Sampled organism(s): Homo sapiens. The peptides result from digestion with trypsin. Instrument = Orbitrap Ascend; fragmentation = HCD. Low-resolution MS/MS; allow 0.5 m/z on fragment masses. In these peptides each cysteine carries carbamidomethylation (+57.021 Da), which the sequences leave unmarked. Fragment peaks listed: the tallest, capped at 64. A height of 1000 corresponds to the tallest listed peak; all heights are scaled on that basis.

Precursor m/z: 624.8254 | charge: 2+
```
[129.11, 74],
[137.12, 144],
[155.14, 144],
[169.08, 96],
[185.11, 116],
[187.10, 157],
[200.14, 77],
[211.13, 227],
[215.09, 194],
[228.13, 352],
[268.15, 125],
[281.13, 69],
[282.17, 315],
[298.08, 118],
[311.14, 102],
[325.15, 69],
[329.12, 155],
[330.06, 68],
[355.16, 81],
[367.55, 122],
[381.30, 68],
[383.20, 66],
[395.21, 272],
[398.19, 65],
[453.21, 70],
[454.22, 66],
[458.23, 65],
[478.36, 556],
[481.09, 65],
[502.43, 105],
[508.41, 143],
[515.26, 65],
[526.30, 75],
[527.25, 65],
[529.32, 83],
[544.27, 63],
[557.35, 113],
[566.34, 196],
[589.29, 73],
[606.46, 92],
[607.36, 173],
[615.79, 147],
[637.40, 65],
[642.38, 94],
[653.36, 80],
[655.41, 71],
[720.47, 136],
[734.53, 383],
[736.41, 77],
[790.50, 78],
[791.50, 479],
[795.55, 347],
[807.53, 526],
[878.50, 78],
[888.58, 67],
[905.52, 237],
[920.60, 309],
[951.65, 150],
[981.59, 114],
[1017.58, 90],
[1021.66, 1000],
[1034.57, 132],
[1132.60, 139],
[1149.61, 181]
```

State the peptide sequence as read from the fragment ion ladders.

A precursor at m/z 624.8254 with charge 2+ means a neutral mass of 1247.636 Da.

The y series goes from the C-terminus, and its starting value is water plus a proton (19.018):
y? 185.11: +166.09 = a gap (residues unknown)
y? 282.17: +97.06 = P
y? 395.21: +113.04 = L/I
y? 508.41: +113.20 = L/I
y? 637.40: +128.99 = E
y? 734.53: +97.13 = P
y? 791.50: +56.97 = G
y? 905.52: +114.02 = N
y? 1034.57: +129.05 = E
y? 1149.61: +115.04 = D
From: last y ion; to: whole peptide (MH+); difference: 99.03 = V

b series, read from the N-terminus, beginning at a proton (1.007):
b2 215.09: +214.08 = a gap that could be D + V, or L/I + T
b4 458.23: +243.14 = a gap that could be D + K/Q, or E + N, or G + W, or R + S
b5 515.26: +57.03 = G

These singly charged ions give only part of the sequence: VDENGPELLP[gap 166.09]. Read L as L or I.

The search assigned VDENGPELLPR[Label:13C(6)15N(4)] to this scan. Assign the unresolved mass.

R[Label:13C(6)15N(4)] accounts for the 166.09 gap (calc. 166.109).
Total: 1247.639 Da calculated, 1247.636 Da from the precursor.

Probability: 99%
Peaks accounted for: 185.11 [y1] | 282.17 [y2] | 395.21 [y3] | 508.41 [y4] | 637.40 [y5] | 734.53 [y6] | 791.50 [y7] | 905.52 [y8] | 453.21 [y8 2+] | 1034.57 [y9] | 1149.61 [y10] | 215.09 [b2] | 458.23 [b4] | 515.26 [b5] | 888.58 [y8-NH3] | 1017.58 [y9-NH3] | 1132.60 [y10-NH3] | 566.34 [y10-H2O 2+] | 187.10 [a2] | 615.79 [precursor-H2O 2+]